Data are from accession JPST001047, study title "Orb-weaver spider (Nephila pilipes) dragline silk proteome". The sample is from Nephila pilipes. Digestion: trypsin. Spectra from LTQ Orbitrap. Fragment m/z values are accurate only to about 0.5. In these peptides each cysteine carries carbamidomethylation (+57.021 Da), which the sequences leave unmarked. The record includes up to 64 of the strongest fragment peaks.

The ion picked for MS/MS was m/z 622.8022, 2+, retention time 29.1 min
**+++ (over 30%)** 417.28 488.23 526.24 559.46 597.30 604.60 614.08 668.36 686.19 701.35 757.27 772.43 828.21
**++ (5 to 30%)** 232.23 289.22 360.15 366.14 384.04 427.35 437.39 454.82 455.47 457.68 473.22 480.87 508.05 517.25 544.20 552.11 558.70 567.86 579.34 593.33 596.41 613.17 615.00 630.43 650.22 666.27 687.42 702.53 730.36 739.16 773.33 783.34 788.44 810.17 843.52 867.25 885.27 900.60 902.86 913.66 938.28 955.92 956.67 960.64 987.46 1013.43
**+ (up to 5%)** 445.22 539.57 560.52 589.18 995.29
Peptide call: EGASGAAAAAAGAGGR (prob. 99%)
Molecular formula: C48H81N19O20
Calculated monoisotopic mass: 1243.5905 Da
Cleavages seen: 12 of 15
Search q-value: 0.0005
Protein match: Major ampullate spidroin 3C variant 1 (MaSp3C1, A0A8X6USJ2)
Organism: Nephila pilipes
Precursor neutral mass: 1243.590 Da
Order taken from the database: E1-A3, G15-R16
Fragment matches:
m/z 417.28: y5
m/z 597.30: b8-H2O
m/z 828.21: b11
m/z 559.46: y7
m/z 701.35: y9
m/z 614.08: prec-H2O++
m/z 488.23: y6
m/z 772.43: y10
m/z 526.24: b7-H2O
m/z 668.36: b9-H2O
m/z 686.19: b9
m/z 757.27: b10
m/z 360.15: y4
m/z 289.22: y3
m/z 885.27: b12
m/z 544.20: b7
m/z 900.60: y12
m/z 987.46: y13
m/z 630.43: y8
m/z 1013.43: b14
m/z 867.25: b12-H2O
m/z 702.53: y9 isotope
m/z 473.22: b6
m/z 938.28: b13-H2O
m/z 773.33: y10 isotope
m/z 384.04: b5-H2O
m/z 232.23: y2
m/z 843.52: y11
m/z 445.22: a6
m/z 560.52: y7 isotope
m/z 995.29: b14-H2O